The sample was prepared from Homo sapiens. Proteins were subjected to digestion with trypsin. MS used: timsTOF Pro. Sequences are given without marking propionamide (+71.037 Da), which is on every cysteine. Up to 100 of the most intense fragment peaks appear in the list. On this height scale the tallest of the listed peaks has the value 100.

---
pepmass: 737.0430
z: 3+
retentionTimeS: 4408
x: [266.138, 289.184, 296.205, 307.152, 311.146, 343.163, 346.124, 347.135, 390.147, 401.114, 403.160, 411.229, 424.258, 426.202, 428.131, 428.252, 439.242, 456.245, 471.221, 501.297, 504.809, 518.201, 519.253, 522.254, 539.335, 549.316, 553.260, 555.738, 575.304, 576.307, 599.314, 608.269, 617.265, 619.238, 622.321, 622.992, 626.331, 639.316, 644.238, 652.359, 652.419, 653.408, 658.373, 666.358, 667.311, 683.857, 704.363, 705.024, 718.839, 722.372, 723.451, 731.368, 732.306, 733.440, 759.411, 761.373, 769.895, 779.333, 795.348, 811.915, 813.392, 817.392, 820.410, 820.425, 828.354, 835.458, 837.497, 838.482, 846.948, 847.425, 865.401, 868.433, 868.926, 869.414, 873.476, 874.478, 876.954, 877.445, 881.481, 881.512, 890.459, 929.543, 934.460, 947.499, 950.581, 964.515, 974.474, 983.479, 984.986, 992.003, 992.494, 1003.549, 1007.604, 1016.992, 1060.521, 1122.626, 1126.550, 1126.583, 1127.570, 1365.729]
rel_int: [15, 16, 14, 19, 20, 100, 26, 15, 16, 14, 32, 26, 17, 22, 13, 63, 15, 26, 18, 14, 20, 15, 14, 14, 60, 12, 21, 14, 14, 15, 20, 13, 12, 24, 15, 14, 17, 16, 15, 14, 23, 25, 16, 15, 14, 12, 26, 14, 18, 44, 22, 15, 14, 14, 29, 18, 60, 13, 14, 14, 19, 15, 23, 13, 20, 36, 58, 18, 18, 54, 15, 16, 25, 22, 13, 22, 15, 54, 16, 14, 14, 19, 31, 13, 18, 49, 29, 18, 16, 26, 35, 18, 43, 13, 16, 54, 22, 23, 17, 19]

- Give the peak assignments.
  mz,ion
289.18,y(3)+
343.16,b(4)+
390.15,NTC internal
428.25,a(5)+
456.25,b(5)+
518.20,TCNQ internal
539.34,y(5)+
553.26,b(6)-NH3+
652.42,y(6)+
723.45,y(7)+
731.37,parent-NH3+++
761.37,y(14)-NH3++
769.90,y(14)++
811.92,y(15)-NH3++
820.41,y(15)++
828.35,b(8)-NH3+
837.50,y(8)+
868.43,y(16)-H2O++
868.93,y(16)-NH3++
877.45,y(16)++
950.58,y(9)+
1007.60,y(10)+
1122.63,y(11)+

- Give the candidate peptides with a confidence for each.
  GGIDINTCNQN(deam)GLNALHLAAK (near certain, 98%)

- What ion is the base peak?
  The peak at m/z 343.163 is b(4)+: the first 4 residues (GGID), charge 1+.

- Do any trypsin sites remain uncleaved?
  None.

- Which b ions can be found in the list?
  b4 and b5.